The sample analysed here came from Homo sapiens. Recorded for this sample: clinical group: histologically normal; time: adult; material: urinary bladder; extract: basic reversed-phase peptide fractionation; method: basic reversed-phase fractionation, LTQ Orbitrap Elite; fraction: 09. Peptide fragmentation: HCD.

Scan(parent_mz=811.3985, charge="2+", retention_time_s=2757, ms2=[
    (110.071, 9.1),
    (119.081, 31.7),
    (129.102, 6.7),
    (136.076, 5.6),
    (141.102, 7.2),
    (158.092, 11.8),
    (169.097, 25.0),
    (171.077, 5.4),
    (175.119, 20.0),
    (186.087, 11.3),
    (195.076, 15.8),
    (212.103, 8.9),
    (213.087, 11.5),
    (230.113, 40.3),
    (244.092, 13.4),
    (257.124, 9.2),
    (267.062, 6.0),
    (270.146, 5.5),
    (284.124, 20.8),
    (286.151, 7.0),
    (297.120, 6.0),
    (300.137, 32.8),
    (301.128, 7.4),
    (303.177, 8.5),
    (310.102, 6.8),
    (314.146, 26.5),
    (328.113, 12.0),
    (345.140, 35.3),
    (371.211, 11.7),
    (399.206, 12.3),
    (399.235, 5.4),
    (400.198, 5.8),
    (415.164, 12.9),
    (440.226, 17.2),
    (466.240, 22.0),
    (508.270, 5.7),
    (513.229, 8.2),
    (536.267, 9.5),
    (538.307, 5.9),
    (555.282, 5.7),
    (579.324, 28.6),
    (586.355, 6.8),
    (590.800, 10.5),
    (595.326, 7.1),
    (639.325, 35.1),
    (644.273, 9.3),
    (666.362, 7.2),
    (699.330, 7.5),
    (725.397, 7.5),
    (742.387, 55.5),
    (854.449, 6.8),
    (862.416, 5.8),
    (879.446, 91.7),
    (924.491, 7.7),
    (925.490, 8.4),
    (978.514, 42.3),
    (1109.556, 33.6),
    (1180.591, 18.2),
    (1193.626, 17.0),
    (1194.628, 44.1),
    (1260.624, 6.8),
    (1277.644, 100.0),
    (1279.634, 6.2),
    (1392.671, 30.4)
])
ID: TQDPAMVHYIYQR [high]
Elemental formula: C72H108N20O21S; Theoretical neutral mass: 1620.7719 Da; Bond coverage: 11 of 12; Source protein: Olfactomedin-like protein 1 (OLFML1, Q6UWY5); Organism: Homo sapiens; Observed mass: 1620.782 Da; Residues the ladder does not order: T1-Q2
Identified fragments: 175.119 is y1; 303.177 is y2; 466.240 is y3; 579.324 is y4; 742.387 is y5; 879.446 is y6; 440.226 is y6 2+; 978.514 is y7; 1109.556 is y8; 555.282 is y8 2+; 1180.591 is y9; 590.800 is y9 2+; 1277.644 is y10; 639.325 is y10 2+; 1392.671 is y11; 230.113 is b2; 345.140 is b3; 513.229 is b5; 644.273 is b6; 158.092 is y1-NH3; 286.151 is y2-NH3; 862.416 is y6-NH3; 1260.624 is y10-NH3; 212.103 is b2-H2O; 213.087 is b2-NH3; 328.113 is b3-NH3; 141.102 is PA-CO internal; 169.097 is PA internal; 244.092 is QD internal; 284.124 is DPA internal; 300.137 is PAM internal; 301.128 is HY internal; 399.206 is PAMV internal; 400.198 is VHY internal; 415.164 is DPAM internal; 536.267 is PAMVH internal; 699.330 is PAMVHY internal; 110.071 is imm H; 136.076 is imm Y